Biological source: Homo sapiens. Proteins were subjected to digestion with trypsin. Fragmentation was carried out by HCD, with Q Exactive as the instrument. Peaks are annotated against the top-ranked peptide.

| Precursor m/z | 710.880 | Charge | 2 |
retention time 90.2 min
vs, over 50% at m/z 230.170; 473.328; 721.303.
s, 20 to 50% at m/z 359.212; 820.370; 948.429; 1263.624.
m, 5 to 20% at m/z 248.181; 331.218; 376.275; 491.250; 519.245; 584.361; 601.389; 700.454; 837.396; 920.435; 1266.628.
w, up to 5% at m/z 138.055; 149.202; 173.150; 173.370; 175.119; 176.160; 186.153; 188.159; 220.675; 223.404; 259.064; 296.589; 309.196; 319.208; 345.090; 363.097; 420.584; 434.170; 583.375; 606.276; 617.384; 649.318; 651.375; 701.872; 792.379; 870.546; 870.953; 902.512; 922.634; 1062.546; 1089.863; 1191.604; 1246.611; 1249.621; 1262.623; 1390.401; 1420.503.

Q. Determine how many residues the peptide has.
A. A total of 8 residues.

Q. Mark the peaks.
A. intact tag at 230.170; a1 at 331.218; b1 at 359.212; internal C(cam)SD at 363.097; y1 at 376.275; y2 at 473.328; a2 at 491.250; b2 at 519.245; y3-H2O at 583.375; y3-NH3 at 584.361; y3 at 601.389; b3 at 606.276; y4 at 700.454; p-H2O++ at 701.872; b4 at 721.303; a5 at 792.379; b5 at 820.370; y6 at 902.512; a6 at 920.435; b6 at 948.429; y7 at 1062.546

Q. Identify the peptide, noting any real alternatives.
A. (tmt)-EC(cam)SDVQPK(tmt) (confident, 99%)

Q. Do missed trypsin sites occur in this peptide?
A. No site was missed.

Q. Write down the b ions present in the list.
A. b1, b2, b3, b4, b5 and b6.

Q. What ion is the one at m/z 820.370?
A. At m/z 820.370 the ion is b5, which denotes the first 5 residues (ECSDV), charge 1+.

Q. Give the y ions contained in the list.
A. y1, y2, y3, y4, y6 and y7.